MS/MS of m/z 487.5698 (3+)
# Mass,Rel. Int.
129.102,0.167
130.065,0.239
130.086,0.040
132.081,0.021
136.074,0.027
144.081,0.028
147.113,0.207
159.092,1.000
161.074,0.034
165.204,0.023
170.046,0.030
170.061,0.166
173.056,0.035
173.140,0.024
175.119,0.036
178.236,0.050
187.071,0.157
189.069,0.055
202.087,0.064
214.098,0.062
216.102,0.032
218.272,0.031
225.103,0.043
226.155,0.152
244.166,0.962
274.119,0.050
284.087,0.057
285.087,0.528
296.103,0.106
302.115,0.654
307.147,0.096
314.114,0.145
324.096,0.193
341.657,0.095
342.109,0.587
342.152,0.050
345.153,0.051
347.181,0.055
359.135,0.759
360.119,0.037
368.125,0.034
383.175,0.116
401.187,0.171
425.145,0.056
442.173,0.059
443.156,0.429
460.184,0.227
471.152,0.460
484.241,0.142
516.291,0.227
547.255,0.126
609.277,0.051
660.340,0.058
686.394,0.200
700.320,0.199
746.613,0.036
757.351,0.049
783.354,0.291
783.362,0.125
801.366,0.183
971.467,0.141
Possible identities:
1. (carb)-FRHESTLGMDPK (75%)
2. another sequence or form (25%)
Annotated peaks:
* 244.166 = y2
* 783.354 = b6-18
* 147.113 = y1
* 700.320 = b5
* 801.366 = b6
* 401.187 = b6^2
* 129.102 = y1-18
* 226.155 = y2-18
* 484.241 = b3
* 971.467 = b8
* 547.255 = y5
* 307.147 = b4^2
* 341.657 = b5-18^2
* 660.340 = y6
* 347.181 = b2
* 609.277 = b10^2
* 342.152 = b5-17^2
* 130.086 = y1-17

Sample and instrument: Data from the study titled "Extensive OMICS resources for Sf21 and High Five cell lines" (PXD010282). Species in the dataset: Spodoptera frugiperda and Trichoplusia ni. Sample details: strain: High Five; material: cells; extract: tryptic peptides, high pH reversed-phase prefractionated; method: MaxQuant Andromeda peak list, HCD FTMS. The enzyme used for digestion was trypsin. Fragment m/z values are singly charged equivalents where a charge could be assigned, and as recorded otherwise.